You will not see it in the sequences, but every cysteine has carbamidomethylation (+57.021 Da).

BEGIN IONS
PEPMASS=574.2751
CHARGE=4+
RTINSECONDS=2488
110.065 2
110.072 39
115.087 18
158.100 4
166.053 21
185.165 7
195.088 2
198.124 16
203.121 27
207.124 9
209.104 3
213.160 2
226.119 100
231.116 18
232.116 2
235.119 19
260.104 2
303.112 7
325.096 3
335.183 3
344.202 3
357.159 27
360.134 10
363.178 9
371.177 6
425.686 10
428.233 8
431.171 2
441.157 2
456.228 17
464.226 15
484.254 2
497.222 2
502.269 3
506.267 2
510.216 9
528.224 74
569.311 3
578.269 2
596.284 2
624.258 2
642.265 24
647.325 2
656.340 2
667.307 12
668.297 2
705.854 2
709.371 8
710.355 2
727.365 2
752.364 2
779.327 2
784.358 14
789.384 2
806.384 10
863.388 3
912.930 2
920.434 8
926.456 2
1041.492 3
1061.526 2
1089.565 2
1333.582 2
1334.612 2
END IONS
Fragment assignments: y1 = 166.053, y2 = 303.112, y3 = 360.134, y4 = 431.171, y5 = 528.224, y6 = 642.265, y7 = 779.327, y8²⁺ = 425.686, y13 = 1333.582, y13²⁺ = 667.307, y15²⁺ = 784.358, y17²⁺ = 863.388, b2 = 226.119, b3 = 357.159, b4 = 456.228, b5 = 569.311, b6 = 656.340, b21³⁺ = 710.355, y5-CH4SO = 464.226, y6-CH4SO = 578.269, y15-CH4SO²⁺ = 752.364, b7-H2O = 709.371, a2 = 198.124, a4 = 428.233, VL-CO internal = 185.165, GH internal = 195.088, MV-CO internal = 203.121, PH-CO internal = 207.124, AH internal = 209.104, VL internal = 213.160, MV internal = 231.116, PH internal = 235.119, QM internal = 260.104, MVL internal = 344.202, PAGH internal = 363.178, imm H = 110.072
First choice: PQMVLSAPHPGLSEAHNPAGHM(+15.99) 99%
Cleavages seen: 15 of 21 | Source protein: Transcription factor E2-alpha (TCF3, P15923) | Observed mass: 2293.071 Da | Order not fixed by the main ion series: P1-Q2, P8-H9, P10-E14

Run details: Derived from Homo sapiens. For these spectra the fragmentation method was HCD.